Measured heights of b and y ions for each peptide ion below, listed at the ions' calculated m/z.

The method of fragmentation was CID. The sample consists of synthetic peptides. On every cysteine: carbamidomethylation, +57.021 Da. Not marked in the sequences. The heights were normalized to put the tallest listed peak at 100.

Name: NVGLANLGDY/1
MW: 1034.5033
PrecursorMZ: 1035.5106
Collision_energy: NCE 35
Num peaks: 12
384.224 3 b4
455.261 10 b5
467.214 7 y4
569.304 18 b6
581.257 31 y5
652.294 31 y6
682.388 88 b7
739.410 9 b8
765.378 12 y7
822.399 100 y8
854.437 100 b9
921.468 28 y9

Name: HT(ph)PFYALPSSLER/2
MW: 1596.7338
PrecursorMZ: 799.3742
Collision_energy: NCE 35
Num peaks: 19
304.162 1 y2
319.080 35 b2
417.246 2 y3
455.697 1 b7^2+
504.278 2 y4
563.201 6 b4
591.310 4 y5
591.811 3 y10^2+
640.338 3 y11^2+
688.362 68 y6
726.265 14 b5
730.845 4 y12^2+
872.484 33 y8
910.386 27 b7
1035.547 21 y9
1182.615 4 y10
1279.668 100 y11
1423.629 2 b12
1460.682 1 y12

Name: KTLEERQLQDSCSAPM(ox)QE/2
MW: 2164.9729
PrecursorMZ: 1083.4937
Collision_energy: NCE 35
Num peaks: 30
423.154 3 y3
472.277 2 b4
520.207 82 y4
591.244 8 y5
601.319 2 b5
678.276 3 y6
757.420 6 b6
823.894 4 b14^2+
838.307 3 y7
872.420 5 b15^2+
885.479 6 b7
925.339 19 y8
945.938 14 b16^2+
968.922 5 y16^2+
998.563 20 b8
1009.967 32 b17^2+
1019.446 5 y17^2+
1040.366 3 y9
1126.621 25 b9
1168.425 4 y10
1241.648 65 b10
1281.509 2 y11
1328.680 8 b11
1409.567 1 y12
1488.711 4 b12
1565.668 5 y13
1575.743 8 b13
1646.780 100 b14
1694.711 5 y14
1823.753 1 y15

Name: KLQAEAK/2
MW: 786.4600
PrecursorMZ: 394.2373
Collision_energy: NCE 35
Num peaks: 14
147.113 13 y1
209.618 4 y4^2+
218.150 92 y2
242.186 4 b2
273.648 1 y5^2+
321.184 2 b6^2+
330.190 4 y6^2+
347.193 4 y3
370.245 9 b3
418.230 11 y4
546.288 25 y5
570.325 100 b5
641.362 24 b6
659.372 80 y6

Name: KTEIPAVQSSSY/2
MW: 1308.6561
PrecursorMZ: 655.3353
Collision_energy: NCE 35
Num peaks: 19
230.150 1 b2
269.113 6 y2
356.145 2 y3
359.193 1 b3
443.177 6 y4
472.277 75 b4
564.798 13 b11^2+
569.329 2 b5
571.236 28 y5
640.366 7 b6
670.304 4 y6
739.435 36 b7
741.341 2 y7
838.394 100 y8
867.493 19 b8
951.478 4 y9
954.525 5 b9
1041.557 10 b10
1128.589 5 b11

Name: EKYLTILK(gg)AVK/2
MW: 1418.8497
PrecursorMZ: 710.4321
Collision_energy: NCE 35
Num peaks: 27
246.181 6 y2
258.145 12 b2
317.218 16 y3
318.174 2 b5^2+
336.724 6 y5^2+
374.716 2 b6^2+
421.208 27 b3
443.790 1 y7^2+
500.332 3 y8^2+
534.292 24 b4
552.327 2 b8^2+
559.356 49 y4
581.863 6 y9^2+
587.845 3 b9^2+
635.340 8 b5
637.379 9 b10^2+
645.911 24 y10^2+
672.440 69 y5
748.424 10 b6
785.524 56 y6
861.508 14 b7
886.572 100 y7
999.656 67 y8
1103.646 14 b8
1162.719 85 y9
1174.683 10 b9
1273.751 26 b10

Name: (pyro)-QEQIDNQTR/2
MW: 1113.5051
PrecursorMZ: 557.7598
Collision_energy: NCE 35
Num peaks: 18
175.119 9 y1
241.082 5 b2
259.638 3 y4^2+
276.167 19 y2
317.151 1 y5^2+
369.140 48 b3
373.693 16 y6^2+
404.225 13 y3
437.723 32 y7^2+
482.225 60 b4
502.244 4 y8^2+
518.268 28 y4
597.251 17 b5
633.295 100 y5
711.294 6 b6
746.379 20 y6
839.353 16 b7
940.401 18 b8

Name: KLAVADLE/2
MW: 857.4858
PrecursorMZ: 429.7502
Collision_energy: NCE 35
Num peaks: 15
148.060 33 y1
242.186 4 b2
261.145 20 y2
299.682 5 b6^2+
313.223 8 b3
356.224 8 b7^2+
376.171 18 y3
412.292 62 b4
447.209 32 y4
483.329 28 b5
546.277 10 y5
598.356 33 b6
617.314 6 y6
711.440 100 b7
730.398 1 y7

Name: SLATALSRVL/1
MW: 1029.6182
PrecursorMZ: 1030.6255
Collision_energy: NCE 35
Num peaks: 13
373.208 1 b4
387.271 2 y3
444.245 5 b5
474.303 3 y4
557.329 5 b6
587.388 3 y5
644.361 3 b7
658.425 7 y6
759.472 4 y7
800.462 100 b8
830.509 5 y8
899.531 36 b9
943.594 2 y9

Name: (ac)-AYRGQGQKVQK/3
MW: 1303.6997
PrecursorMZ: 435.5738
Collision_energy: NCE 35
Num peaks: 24
147.113 14 y1
251.671 2 y4^2+
275.171 4 y2
277.118 1 b2
309.653 3 b5^2+
315.700 1 y5^2+
338.164 7 b6^2+
344.211 9 y6^2+
374.240 21 y3
402.193 2 b7^2+
408.240 4 y7^2+
466.241 2 b8^2+
490.241 6 b4
502.335 23 y4
514.802 15 y9^2+
515.775 24 b9^2+
579.804 69 b10^2+
596.333 100 y10^2+
618.299 21 b5
630.393 3 y5
675.321 9 b6
687.415 11 y6
803.379 22 b7
931.474 3 b8

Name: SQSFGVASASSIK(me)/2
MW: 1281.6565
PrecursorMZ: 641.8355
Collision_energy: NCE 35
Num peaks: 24
216.098 17 b2
274.213 2 y2
303.130 7 b3
339.195 1 y7^2+
361.245 9 y3
388.729 1 y8^2+
448.277 18 y4
450.198 4 b4
490.774 2 y10^2+
507.220 5 b5
519.314 20 y5
534.290 7 y11^2+
598.320 6 y12^2+
606.288 74 b6
677.325 100 b7
764.357 8 b8
776.451 14 y8
833.473 54 y9
835.394 7 b9
922.427 5 b10
980.541 31 y10
1009.458 2 b11
1067.573 79 y11
1122.543 5 b12

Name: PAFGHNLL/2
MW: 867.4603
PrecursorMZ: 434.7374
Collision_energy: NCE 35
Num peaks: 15
132.102 2 y1
169.097 10 b2
245.186 4 y2
255.627 2 b5^2+
312.648 56 b6^2+
316.166 3 b3
359.229 2 y3
369.190 100 b7^2+
496.288 2 y4
510.246 11 b5
553.309 5 y5
624.289 12 b6
700.378 25 y6
737.373 10 b7
771.415 8 y7

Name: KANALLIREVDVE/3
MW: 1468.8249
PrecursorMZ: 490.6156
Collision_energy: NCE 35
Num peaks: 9
148.060 4 y1
247.129 2 y2
362.156 4 y3
362.739 1 b7^2+
440.790 1 b8^2+
505.311 1 b9^2+
554.846 15 b10^2+
612.359 11 b11^2+
661.893 100 b12^2+

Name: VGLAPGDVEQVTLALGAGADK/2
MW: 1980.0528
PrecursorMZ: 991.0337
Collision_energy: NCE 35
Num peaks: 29
341.218 2 b4
390.198 2 y4
461.235 1 y5
518.257 8 y6
610.320 2 b7
631.341 7 y7
702.378 8 y8
709.388 2 b8
815.462 4 y9
820.928 100 y17^2+
838.430 2 b9
856.447 21 y18^2+
912.989 2 y19^2+
916.510 12 y10
941.499 1 y20^2+
966.489 2 b10
1015.578 5 y11
1065.557 5 b11
1143.637 5 y12
1166.605 2 b12
1272.679 10 y13
1279.689 5 b13
1350.726 4 b14
1371.748 8 y14
1463.810 4 b15
1486.775 1 y15
1543.796 2 y16
1591.869 2 b17
1640.849 28 y17